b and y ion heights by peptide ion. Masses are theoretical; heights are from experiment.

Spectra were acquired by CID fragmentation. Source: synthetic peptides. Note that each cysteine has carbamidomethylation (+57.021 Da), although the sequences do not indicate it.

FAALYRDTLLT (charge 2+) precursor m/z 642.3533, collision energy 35
(219.1128, 35) (b2)
(233.1496, 69) (y2)
(290.1499, 57) (b3)
(346.2336, 11) (y3)
(403.2340, 36) (b4)
(419.2163, 2) (b7++)
(441.2400, 1) (y7++)
(447.2813, 7) (y4)
(469.7402, 20) (b8++)
(497.7820, 4) (y8++)
(526.2822, 385) (b9++)
(533.3006, 34) (y9++)
(562.3083, 10) (y5)
(566.2973, 23) (b5)
(568.8192, 293) (y10++)
(582.8242, 999) (b10++)
(718.4094, 59) (y6)
(722.3984, 53) (b6)
(837.4254, 25) (b7)
(881.4727, 165) (y7)
(938.4730, 99) (b8)
(994.5568, 47) (y8)
(1051.5571, 524) (b9)
(1065.5939, 69) (y9)
(1136.6310, 3) (y10)
(1164.6411, 68) (b10)

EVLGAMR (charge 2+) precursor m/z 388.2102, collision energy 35
(175.1190, 90) (y1)
(217.6126, 1) (y4++)
(229.1183, 89) (b2)
(274.1547, 999) (y5++)
(306.1594, 651) (y2)
(323.6889, 13) (y6++)
(342.2024, 28) (b3)
(377.1966, 181) (y3)
(399.2238, 2) (b4)
(434.2180, 942) (y4)
(470.2609, 5) (b5)
(547.3021, 328) (y5)
(601.3014, 3) (b6)
(646.3705, 1) (y6)

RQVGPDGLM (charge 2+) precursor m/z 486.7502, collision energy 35
(150.0583, 72) (y1)
(221.1321, 4) (b4++)
(263.1424, 999) (y2)
(285.1670, 52) (b2)
(320.1638, 10) (y3)
(327.1719, 27) (b6++)
(384.2354, 172) (b3)
(412.2247, 274) (b8++)
(435.1908, 23) (y4)
(441.2568, 105) (b4)
(532.2435, 73) (y5)
(538.3096, 20) (b5)
(589.2650, 170) (y6)
(653.3365, 24) (b6)
(688.3334, 53) (y7)
(710.3580, 401) (b7)
(816.3920, 1) (y8)
(823.4421, 318) (b8)

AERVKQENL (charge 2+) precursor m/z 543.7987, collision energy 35
(201.0870, 142) (b2)
(246.1448, 265) (y2)
(316.1741, 8) (y5++)
(357.1881, 681) (b3)
(375.1874, 80) (y3)
(421.2299, 770) (b7++)
(443.7589, 609) (y7++)
(456.2565, 568) (b4)
(478.2514, 851) (b8++)
(503.2460, 490) (y4)
(508.2802, 127) (y8++)
(584.3515, 999) (b5)
(631.3409, 131) (y5)
(712.4100, 640) (b6)
(730.4094, 103) (y6)
(841.4526, 753) (b7)

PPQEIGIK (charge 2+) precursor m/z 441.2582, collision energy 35
(147.1128, 107) (y1)
(195.1128, 25) (b2)
(260.1969, 29) (y2)
(317.2183, 73) (y3)
(323.1714, 30) (b3)
(344.2054, 20) (y6++)
(392.7318, 999) (y7++)
(430.3024, 125) (y4)
(452.2140, 104) (b4)
(559.3450, 46) (y5)
(565.2980, 86) (b5)
(622.3195, 159) (b6)
(687.4036, 93) (y6)
(735.4036, 416) (b7)
(784.4564, 394) (y7)

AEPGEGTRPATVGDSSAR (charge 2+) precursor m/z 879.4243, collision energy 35
(298.1397, 3) (b3)
(333.1881, 4) (y3)
(420.2201, 247) (y4)
(432.2145, 1) (y9++)
(448.2170, 2) (b9++)
(484.2038, 4) (b5)
(535.2471, 6) (y5)
(541.2253, 2) (b6)
(558.7914, 3) (y11++)
(592.2686, 18) (y6)
(609.3153, 9) (y12++)
(612.3044, 3) (b13++)
(637.8260, 196) (y13++)
(642.2729, 7) (b7)
(669.8179, 4) (b14++)
(691.3369, 13) (y7)
(713.3339, 2) (b15++)
(779.3844, 999) (y16++)
(792.3685, 9) (b17++)
(792.3846, 9) (y8)
(798.3741, 60) (b8)
(863.4218, 8) (y9)
(895.4268, 2) (b9)
(960.4745, 126) (y10)
(966.4639, 11) (b10)
(1067.5116, 5) (b11)
(1116.5756, 1) (y11)
(1166.5801, 13) (b12)
(1223.6014, 8) (b13)
(1338.6284, 302) (b14)
(1403.6874, 1) (y14)
(1425.6605, 8) (b15)
(1512.6925, 4) (b16)
(1557.7616, 2) (y16)
(1583.7296, 14) (b17)

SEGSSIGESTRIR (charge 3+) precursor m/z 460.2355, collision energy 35
(175.1190, 4) (y1)
(217.0819, 102) (b2)
(273.1795, 1) (y4++)
(274.1034, 21) (b3)
(288.2030, 2) (y2)
(316.6956, 5) (y5++)
(361.1354, 8) (b4)
(409.7276, 27) (y7++)
(444.3041, 10) (y3)
(448.1674, 120) (b5)
(466.2696, 5) (y8++)
(509.7856, 45) (y9++)
(545.3518, 1) (y4)
(546.2518, 5) (b11++)
(553.3016, 45) (y10++)
(561.2515, 5) (b6)
(581.8124, 999) (y11++)
(602.7938, 12) (b12++)
(618.2729, 3) (b7)
(632.3839, 1) (y5)
(646.3337, 19) (y12++)
(747.3156, 1) (b8)
(761.4265, 2) (y6)
(818.4479, 1) (y7)
(935.3953, 1) (b10)

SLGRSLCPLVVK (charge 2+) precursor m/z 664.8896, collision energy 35
(201.1234, 8) (b2)
(246.1812, 263) (y2)
(258.1448, 18) (b3)
(345.2496, 131) (y3)
(358.2122, 13) (y6++)
(414.2459, 42) (b4)
(436.2263, 94) (b8++)
(458.2702, 28) (y8++)
(458.3337, 28) (y4)
(492.7684, 453) (b9++)
(501.2780, 16) (b5)
(536.3208, 19) (y9++)
(542.3026, 431) (b10++)
(555.3865, 296) (y5)
(564.8315, 59) (y10++)
(591.8368, 47) (b11++)
(614.3621, 140) (b6)
(621.3735, 59) (y11++)
(715.4171, 88) (y6)
(774.3927, 440) (b7)
(828.5012, 31) (y7)
(871.4454, 32) (b8)
(915.5332, 117) (y8)
(984.5295, 505) (b9)
(1071.6343, 14) (y9)
(1083.5979, 999) (b10)
(1128.6558, 29) (y10)
(1182.6664, 557) (b11)

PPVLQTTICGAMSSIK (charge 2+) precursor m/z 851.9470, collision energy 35
(260.1969, 66) (y2)
(294.1812, 228) (b3)
(347.2289, 125) (y3)
(407.2653, 399) (b4)
(427.1989, 53) (y8++)
(434.2609, 255) (y4)
(534.2648, 286) (y10++)
(535.3239, 600) (b5)
(565.3014, 221) (y5)
(636.3385, 309) (y6)
(636.3715, 309) (b6)
(648.8179, 131) (y12++)
(693.3600, 468) (y7)
(705.3600, 134) (y13++)
(737.4192, 395) (b7)
(803.4206, 729) (y15++)
(853.3906, 25) (y8)
(966.4747, 438) (y9)
(1010.5339, 204) (b9)
(1067.5223, 795) (y10)
(1067.5554, 795) (b10)
(1138.5925, 594) (b11)
(1168.5701, 999) (y11)
(1269.6329, 222) (b12)
(1296.6287, 572) (y12)
(1356.6650, 98) (b13)
(1409.7126, 571) (y13)
(1443.6970, 78) (b14)
(1508.7811, 172) (y14)
(1556.7811, 132) (b15)
(1605.8339, 72) (y15)

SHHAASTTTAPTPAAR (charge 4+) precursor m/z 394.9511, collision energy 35
(113.0527, 1) (b2++)
(145.0696, 8) (b4+++)
(159.1002, 7) (y3++)
(175.1190, 34) (y1)
(181.5822, 13) (b3++)
(207.6266, 112) (y4++)
(217.1008, 38) (b4++)
(225.0982, 36) (b2)
(231.4419, 3) (b7+++)
(246.1561, 21) (y2)
(252.6193, 473) (b5++)
(258.1505, 10) (y5++)
(265.1244, 5) (b8+++)
(296.1353, 192) (b6++)
(306.6768, 354) (y6++)
(317.1932, 143) (y3)
(322.4860, 47) (b10+++)
(342.1954, 29) (y7++)
(346.6592, 272) (b7++)
(354.8369, 92) (b11+++)
(362.1571, 113) (b3)
(388.5195, 104) (b12+++)
(392.7192, 1) (y8++)
(397.1830, 13) (b8++)
(414.2459, 346) (y4)
(420.8704, 67) (b13+++)
(433.1942, 87) (b4)
(443.2431, 17) (y9++)
(447.7068, 277) (b9++)
(451.5688, 32) (y14+++)
(468.2285, 26) (b15+++)
(483.2254, 999) (b10++)
(493.7669, 30) (y10++)
(497.2551, 23) (y15+++)
(504.2314, 122) (b5)
(515.2936, 45) (y5)
(531.7518, 43) (b11++)
(537.2829, 4) (y11++)
(582.2756, 146) (b12++)
(591.2634, 37) (b6)
(612.3464, 91) (y6)
(666.3206, 20) (b14++)
(676.8495, 1) (y14++)
(683.3835, 1) (y7)
(692.3110, 12) (b7)
(745.3790, 1) (y15++)
(793.3588, 1) (b8)
(894.4064, 2) (b9)
(965.4435, 2) (b10)

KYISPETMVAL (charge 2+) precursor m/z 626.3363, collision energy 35
(203.1390, 130) (y2)
(302.2074, 40) (y3)
(359.6921, 3) (b6++)
(405.2496, 155) (b3)
(410.2160, 13) (b7++)
(433.2479, 37) (y4)
(475.7362, 23) (b8++)
(492.2816, 246) (b4)
(525.2704, 397) (b9++)
(534.2956, 26) (y5)
(560.7890, 999) (b10++)
(589.3344, 31) (b5)
(663.3382, 38) (y6)
(718.3770, 19) (b6)
(760.3909, 204) (y7)
(819.4247, 42) (b7)
(847.4230, 147) (y8)
(950.4652, 196) (b8)
(1049.5336, 519) (b9)
(1120.5707, 112) (b10)
(1123.5704, 4) (y10)

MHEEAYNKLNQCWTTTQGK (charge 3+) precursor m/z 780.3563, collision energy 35
(264.0996, 1) (b4++)
(269.1067, 156) (b2)
(299.6181, 1) (b5++)
(318.1716, 1) (y6++)
(332.1928, 11) (y3)
(381.1498, 7) (b6++)
(398.1493, 68) (b3)
(411.2112, 2) (y7++)
(433.2405, 22) (y4)
(438.1713, 1) (b7++)
(491.2266, 13) (y8++)
(502.2187, 7) (b8++)
(527.1918, 32) (b4)
(534.2882, 48) (y5)
(555.2559, 9) (y9++)
(558.7607, 19) (b9++)
(598.2289, 51) (b5)
(612.2773, 11) (y10++)
(615.7822, 25) (b10++)
(635.3359, 86) (y6)
(668.8193, 7) (y11++)
(679.8115, 54) (b11++)
(732.8668, 18) (y12++)
(759.8268, 81) (b12++)
(761.2923, 59) (b6)
(789.8883, 29) (y13++)
(821.4152, 102) (y7)
(852.8665, 38) (b13++)
(871.4200, 147) (y14++)
(875.3352, 30) (b7)
(903.3903, 25) (b14++)
(906.9385, 189) (y15++)
(953.9142, 23) (b15++)
(971.4598, 305) (y16++)
(981.4459, 82) (y8)
(1003.4302, 23) (b8)
(1004.4380, 29) (b16++)
(1035.9811, 999) (y17++)
(1068.4673, 22) (b17++)
(1096.9780, 15) (b18++)
(1104.5106, 75) (y18++)
(1109.5044, 35) (y9)
(1116.5143, 15) (b9)
(1223.5474, 62) (y10)
(1230.5571, 10) (b10)
(1336.6315, 22) (y11)
(1358.6157, 5) (b11)
(1464.7263, 4) (y12)
(1518.6464, 1) (b12)
(1578.7693, 2) (y13)
(1704.7257, 2) (b13)
(1741.8326, 1) (y14)
(1805.7734, 1) (b14)
(1906.8210, 1) (b15)

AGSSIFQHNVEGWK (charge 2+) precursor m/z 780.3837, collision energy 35
(303.1299, 25) (b4)
(333.1921, 54) (y2)
(390.2136, 311) (y3)
(416.2140, 45) (b5)
(435.2169, 21) (y7++)
(499.2462, 23) (y8++)
(519.2562, 228) (y4)
(521.2593, 9) (b10++)
(563.2824, 39) (b6)
(572.7803, 168) (y9++)
(614.2913, 25) (b12++)
(618.3246, 145) (y5)
(629.3224, 195) (y10++)
(672.8384, 304) (y11++)
(691.3409, 67) (b7)
(707.3309, 149) (b13++)
(716.3544, 343) (y12++)
(732.3675, 442) (y6)
(744.8651, 109) (y13++)
(828.3999, 219) (b8)
(869.4265, 904) (y7)
(942.4428, 122) (b9)
(997.4850, 402) (y8)
(1041.5112, 312) (b10)
(1144.5535, 999) (y9)
(1170.5538, 545) (b11)
(1227.5753, 165) (b12)
(1257.6375, 75) (y10)
(1344.6696, 25) (y11)
(1413.6545, 257) (b13)
(1431.7015, 45) (y12)